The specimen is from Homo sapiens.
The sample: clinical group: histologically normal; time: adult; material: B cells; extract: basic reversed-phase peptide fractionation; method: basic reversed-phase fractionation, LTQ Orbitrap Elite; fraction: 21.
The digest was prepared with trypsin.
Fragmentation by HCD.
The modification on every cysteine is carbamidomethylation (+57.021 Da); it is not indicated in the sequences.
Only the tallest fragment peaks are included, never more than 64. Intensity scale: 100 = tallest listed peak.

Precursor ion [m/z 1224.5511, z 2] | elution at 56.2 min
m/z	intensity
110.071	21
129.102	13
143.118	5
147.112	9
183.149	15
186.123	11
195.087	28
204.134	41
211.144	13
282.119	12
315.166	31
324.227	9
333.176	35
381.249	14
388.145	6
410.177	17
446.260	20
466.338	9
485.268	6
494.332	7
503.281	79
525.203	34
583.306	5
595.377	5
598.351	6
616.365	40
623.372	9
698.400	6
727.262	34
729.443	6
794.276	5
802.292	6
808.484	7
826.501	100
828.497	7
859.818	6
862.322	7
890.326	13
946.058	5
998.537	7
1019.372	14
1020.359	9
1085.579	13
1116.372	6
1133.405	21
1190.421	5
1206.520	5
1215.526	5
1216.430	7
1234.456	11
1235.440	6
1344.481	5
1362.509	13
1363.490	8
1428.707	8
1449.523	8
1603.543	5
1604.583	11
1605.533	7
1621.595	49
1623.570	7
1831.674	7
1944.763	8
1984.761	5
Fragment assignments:
m/z 826.501: y8
m/z 503.281: y5
m/z 1621.595: b16
m/z 204.134: y2
m/z 616.365: y6
m/z 333.176: y3
m/z 727.262: b8
m/z 525.203: b6
m/z 315.166: y3-H2O
m/z 195.087: b2
m/z 110.071: Imm-H
m/z 1133.405: b11
m/z 446.260: y4
m/z 410.177: b5
m/z 183.149: internal-PL-CO
m/z 1019.372: b10
m/z 381.249: internal-PLLG
m/z 1085.579: y11
m/z 129.102: y1-H2O
m/z 211.144: internal-PL
m/z 1362.509: b13
m/z 890.326: b9
m/z 282.119: b3
m/z 1234.456: b12
m/z 186.123: y2-H2O
m/z 324.227: internal-PLL
m/z 147.112: y1
m/z 623.372: internal-PLLGLE
m/z 494.332: internal-PLLGL
m/z 808.484: y8-H2O
m/z 388.145: internal-QSGD
m/z 802.292: b16-H2O^2
m/z 485.268: y5-H2O
m/z 598.351: y6-H2O
m/z 729.443: y7
m/z 1215.526: prec-NH3^2
Suggested sequence: HGSGADSDYENTQSGDPLLGLEGK as its M+1 isotope, probability 90%
Chemical formula: C101H155N29O42
Theoretical neutral mass: 2446.0884 Da
Share of listed intensity explained: 81%
Backbone bonds with an ion: 18 of 23
Protein: ARF GTPase-activating protein GIT1 (GIT1, Q9Y2X7)
Stretches of unproven order: H1-G2, G4-A5, S7-D8, S14-D16